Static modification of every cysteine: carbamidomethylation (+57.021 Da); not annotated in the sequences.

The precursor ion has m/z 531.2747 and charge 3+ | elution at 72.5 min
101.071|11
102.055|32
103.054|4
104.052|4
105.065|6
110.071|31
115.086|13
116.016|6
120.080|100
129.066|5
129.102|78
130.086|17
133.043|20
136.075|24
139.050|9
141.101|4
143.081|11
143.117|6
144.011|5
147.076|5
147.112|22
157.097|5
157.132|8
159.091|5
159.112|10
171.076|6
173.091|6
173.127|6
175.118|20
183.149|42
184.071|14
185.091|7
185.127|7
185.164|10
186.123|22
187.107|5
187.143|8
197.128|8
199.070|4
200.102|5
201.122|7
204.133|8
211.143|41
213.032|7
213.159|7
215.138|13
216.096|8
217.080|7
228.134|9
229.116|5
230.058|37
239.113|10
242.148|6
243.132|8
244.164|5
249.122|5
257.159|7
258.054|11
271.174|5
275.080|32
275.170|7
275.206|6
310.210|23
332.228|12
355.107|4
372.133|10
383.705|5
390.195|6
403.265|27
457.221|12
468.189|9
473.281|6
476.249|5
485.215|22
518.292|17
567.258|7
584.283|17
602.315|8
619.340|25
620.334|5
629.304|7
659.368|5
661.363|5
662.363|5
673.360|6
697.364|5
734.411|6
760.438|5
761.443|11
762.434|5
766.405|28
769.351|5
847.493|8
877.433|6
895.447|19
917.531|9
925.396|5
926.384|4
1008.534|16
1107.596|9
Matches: {"CNPLVLEFTDAGKK": 0.99}
Modified residues: only the fixed ones
Matched intensity: 49%
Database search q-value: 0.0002
Order not shown by the fragments: C1-N2
Peak assignments: 102.055 E immonium | 120.080 F immonium | 129.102 y1-18 | 130.086 y1-17 | 133.043 a1 | 147.112 y1 | 257.159 internal AGK | 258.054 b2-17 | 275.080 b2 | 275.206 y2 | 310.210 internal PLV | 332.228 y3 | 355.107 b3-17 | 372.133 b3 | 383.705 y7^2 | 403.265 y4 | 457.221 a4 | 468.189 b4-17 | 485.215 b4 | 518.292 y5 | 567.258 b5-17 | 584.283 b5 | 602.315 y6-17 | 619.340 y6 | 659.368 y12^2 | 697.364 b6 | 766.405 y7 | 877.433 y8-18 | 895.447 y8 | 1008.534 y9 | 1107.596 y10

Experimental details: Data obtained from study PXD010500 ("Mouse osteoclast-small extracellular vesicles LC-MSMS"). Sample organism: Mus musculus. Digestion was done with trypsin. The mass spectrometer was Q Exactive.